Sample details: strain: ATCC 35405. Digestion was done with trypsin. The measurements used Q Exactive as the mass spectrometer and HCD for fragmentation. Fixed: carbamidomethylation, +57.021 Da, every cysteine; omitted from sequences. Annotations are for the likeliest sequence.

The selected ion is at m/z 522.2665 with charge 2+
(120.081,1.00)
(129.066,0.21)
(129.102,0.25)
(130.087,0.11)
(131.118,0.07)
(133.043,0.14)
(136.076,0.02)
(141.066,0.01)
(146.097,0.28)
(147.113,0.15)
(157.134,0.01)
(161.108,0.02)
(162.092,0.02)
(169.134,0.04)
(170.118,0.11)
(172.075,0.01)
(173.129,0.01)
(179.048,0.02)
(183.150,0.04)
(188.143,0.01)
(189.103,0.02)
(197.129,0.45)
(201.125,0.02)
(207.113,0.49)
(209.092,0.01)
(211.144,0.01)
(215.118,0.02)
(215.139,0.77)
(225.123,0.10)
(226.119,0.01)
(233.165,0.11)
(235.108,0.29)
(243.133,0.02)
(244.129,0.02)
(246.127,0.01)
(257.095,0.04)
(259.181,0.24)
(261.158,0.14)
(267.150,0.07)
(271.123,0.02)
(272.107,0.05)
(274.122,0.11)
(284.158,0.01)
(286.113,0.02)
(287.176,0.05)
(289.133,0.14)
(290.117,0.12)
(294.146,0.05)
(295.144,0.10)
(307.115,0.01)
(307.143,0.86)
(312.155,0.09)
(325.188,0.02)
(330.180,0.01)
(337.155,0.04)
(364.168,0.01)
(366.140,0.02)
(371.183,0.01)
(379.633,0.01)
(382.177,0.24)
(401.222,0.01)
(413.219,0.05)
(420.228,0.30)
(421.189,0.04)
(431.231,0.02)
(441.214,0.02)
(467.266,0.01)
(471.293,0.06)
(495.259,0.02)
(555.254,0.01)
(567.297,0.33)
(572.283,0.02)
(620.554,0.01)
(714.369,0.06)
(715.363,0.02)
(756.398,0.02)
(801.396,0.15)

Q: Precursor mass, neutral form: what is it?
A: The neutral mass is 1042.518 Da, from (m/z − 1.00728) × 2.

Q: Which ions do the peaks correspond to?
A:
| m/z | ion |
|---|---|
| 120.081 | imm F |
| 129.102 | y1-18 |
| 130.087 | y1-17 |
| 133.043 | imm C(cam) |
| 147.113 | y1 |
| 173.129 | internal IS-28 |
| 201.125 | internal IS |
| 207.113 | internal SF-28 |
| 215.139 | a2 |
| 225.123 | b2-18 |
| 233.165 | internal FL-28 |
| 235.108 | internal SF |
| 243.133 | b2 |
| 246.127 | internal LC-28 |
| 261.158 | internal FL |
| 267.150 | internal FF-28 |
| 274.122 | internal LC |
| 289.133 | y2-18 |
| 290.117 | y2-17 |
| 295.144 | internal FF |
| 307.143 | y2 |
| 312.155 | b3-18 |
| 364.168 | internal SFF-18 |
| 382.177 | internal SFF |
| 420.228 | y3 |
| 421.189 | internal FLC |
| 495.259 | internal ISFF |
| 567.297 | y4 |
| 714.369 | y5 |
| 801.396 | y6 |

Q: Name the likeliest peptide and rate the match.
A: EISFFLCK (prob. 0.99)

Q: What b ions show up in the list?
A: b2.

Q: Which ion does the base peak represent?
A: Peak at m/z 120.081, assigned imm F: the immonium ion of phenylalanine.